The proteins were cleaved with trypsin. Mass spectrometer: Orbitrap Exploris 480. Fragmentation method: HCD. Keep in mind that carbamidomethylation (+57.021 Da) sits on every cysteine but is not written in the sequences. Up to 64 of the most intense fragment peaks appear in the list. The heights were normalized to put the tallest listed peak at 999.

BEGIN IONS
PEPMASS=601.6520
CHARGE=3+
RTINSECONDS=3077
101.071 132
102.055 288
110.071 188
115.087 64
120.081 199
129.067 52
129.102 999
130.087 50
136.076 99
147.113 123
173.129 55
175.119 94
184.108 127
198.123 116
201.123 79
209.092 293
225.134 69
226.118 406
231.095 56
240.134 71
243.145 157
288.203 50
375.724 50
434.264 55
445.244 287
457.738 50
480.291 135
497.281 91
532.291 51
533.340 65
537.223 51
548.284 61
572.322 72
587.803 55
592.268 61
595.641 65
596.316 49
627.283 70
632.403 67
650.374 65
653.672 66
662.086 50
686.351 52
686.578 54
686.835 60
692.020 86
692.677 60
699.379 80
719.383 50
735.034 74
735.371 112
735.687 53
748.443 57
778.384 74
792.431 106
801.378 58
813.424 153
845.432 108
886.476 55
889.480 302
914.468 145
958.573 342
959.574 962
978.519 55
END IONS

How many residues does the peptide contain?
16 residues in total.

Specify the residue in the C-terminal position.
Lysine, written K.

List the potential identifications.
ISNRLDNTPCVVVTSK - 99%

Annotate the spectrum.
[(129.102, "y_1-H2O"), (130.087, "y_1-NH3"), (147.113, "y_1"), (173.129, "a_2"), (201.123, "b_2"), (434.264, "y_4"), (445.244, "y_8++"), (457.738, "b_8++"), (632.403, "y_6"), (699.379, "b_6"), (792.431, "y_7"), (813.424, "b_7"), (845.432, "y_15++"), (886.476, "a_8"), (889.480, "y_8"), (914.468, "b_8")]

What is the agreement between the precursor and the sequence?
Calc. m/z 601.6525, error -0.8 ppm.